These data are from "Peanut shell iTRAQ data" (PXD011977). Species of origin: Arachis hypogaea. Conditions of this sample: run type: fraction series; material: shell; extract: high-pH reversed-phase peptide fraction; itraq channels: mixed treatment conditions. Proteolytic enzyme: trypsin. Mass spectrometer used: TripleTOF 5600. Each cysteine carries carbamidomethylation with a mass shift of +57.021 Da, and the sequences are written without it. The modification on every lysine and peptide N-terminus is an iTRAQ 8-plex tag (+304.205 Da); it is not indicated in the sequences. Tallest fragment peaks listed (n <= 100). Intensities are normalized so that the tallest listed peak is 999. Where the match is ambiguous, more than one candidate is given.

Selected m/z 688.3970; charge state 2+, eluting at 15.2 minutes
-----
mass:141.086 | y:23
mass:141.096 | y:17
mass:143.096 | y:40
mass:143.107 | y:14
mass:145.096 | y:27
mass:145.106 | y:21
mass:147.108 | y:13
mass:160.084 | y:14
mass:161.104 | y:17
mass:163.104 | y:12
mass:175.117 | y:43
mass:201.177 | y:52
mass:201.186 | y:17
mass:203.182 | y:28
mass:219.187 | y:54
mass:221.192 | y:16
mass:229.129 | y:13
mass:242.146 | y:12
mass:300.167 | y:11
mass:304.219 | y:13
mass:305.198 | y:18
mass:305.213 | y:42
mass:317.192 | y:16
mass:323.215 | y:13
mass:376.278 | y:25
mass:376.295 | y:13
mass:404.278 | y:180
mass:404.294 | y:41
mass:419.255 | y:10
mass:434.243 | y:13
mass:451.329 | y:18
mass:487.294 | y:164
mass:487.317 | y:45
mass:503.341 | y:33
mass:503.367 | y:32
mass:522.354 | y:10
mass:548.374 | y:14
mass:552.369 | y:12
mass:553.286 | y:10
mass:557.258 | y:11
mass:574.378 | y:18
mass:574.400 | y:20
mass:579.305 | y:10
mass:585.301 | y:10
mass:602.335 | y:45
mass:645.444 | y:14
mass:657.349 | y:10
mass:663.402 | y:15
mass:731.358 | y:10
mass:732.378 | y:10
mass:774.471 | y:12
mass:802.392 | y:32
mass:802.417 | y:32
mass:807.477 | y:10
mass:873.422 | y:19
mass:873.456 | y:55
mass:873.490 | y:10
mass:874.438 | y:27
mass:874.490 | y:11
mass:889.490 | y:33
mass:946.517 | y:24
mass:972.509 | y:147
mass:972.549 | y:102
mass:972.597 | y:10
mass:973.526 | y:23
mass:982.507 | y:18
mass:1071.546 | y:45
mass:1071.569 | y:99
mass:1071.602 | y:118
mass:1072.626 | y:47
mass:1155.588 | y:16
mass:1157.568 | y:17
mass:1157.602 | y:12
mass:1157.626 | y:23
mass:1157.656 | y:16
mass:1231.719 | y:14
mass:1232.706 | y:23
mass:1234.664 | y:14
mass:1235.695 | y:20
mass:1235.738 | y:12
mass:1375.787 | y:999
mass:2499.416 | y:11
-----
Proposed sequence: VVAAEDGIAAR
How sure: very high
Elemental formula: C52[13C]7H102N17[15N]O19
Share of listed intensity explained: 56%
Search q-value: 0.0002
Residues the ladder does not order: none
Marked peaks: 175.12 -> y1+; 229.13 -> y2-NH3+; 300.17 -> y3-NH3+; 305.21 -> whole tag; 317.19 -> y3+; 404.28 -> b1+; 487.29 -> y5+; 503.34 -> b2+; 574.38 -> b3+; 585.30 -> y6-NH3+; 602.34 -> y6+; 731.36 -> y7+; 774.47 -> b5+; 802.42 -> y8+; 873.46 -> y9+; 889.49 -> b6+; 946.52 -> b7+; 972.51 -> y10+; 1375.79 -> p+